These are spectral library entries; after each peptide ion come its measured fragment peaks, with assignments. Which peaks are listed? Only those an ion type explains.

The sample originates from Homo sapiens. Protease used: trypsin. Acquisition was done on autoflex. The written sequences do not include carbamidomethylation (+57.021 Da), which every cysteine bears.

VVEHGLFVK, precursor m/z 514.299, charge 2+
(267.109 122) (int EH)
(309.177 55) (b(6)-H2O²⁺)
(318.180 101) (b(6)²⁺)
(350.706 135) (y(6)²⁺)
(393.247 150) (y(3))
(406.223 79) (y(7)-H2O²⁺)
(415.228 131) (y(7)²⁺)
(437.250 62) (a(4))
(455.239 78) (int HGLF)
(465.239 61) (b(4))
(494.267 63) (a(5))
(505.778 52) (precursor-NH3²⁺)
(506.335 180) (y(4))
(522.259 295) (b(5))
(563.354 348) (y(5))
(607.352 70) (a(6))
(635.349 370) (b(6))
(700.413 729) (y(6))
(782.415 386) (b(7))
(811.436 197) (y(7)-H2O)
(829.451 1000) (y(7))
(881.474 97) (b(8))
(928.526 150) (y(8))
How sure: almost certain, 99%

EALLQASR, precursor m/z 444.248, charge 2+
(201.085 66) (b(2))
(231.122 29) (y(4)²⁺)
(287.666 27) (y(5)²⁺)
(296.158 45) (b(3)-H2O)
(314.169 52) (b(3))
(316.157 54) (y(3)-NH3)
(333.184 158) (y(3))
(409.243 42) (b(4)-H2O)
(461.244 811) (y(4))
(557.307 32) (y(5)-NH3)
(574.327 1000) (y(5))
(670.381 42) (y(6)-NH3)
(687.412 671) (y(6))
(758.449 181) (y(7))
How sure: almost certain, 99%

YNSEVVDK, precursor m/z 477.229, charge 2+
(261.084 104) (b(2)-NH3)
(348.114 85) (b(3)-NH3)
(442.259 77) (y(4)-H2O)
(460.272 107) (y(4))
(589.318 83) (y(5))
(676.345 1000) (y(6))
(692.320 69) (b(6))
(773.360 330) (y(7)-NH3)
(790.388 729) (y(7))
How sure: almost certain, 99%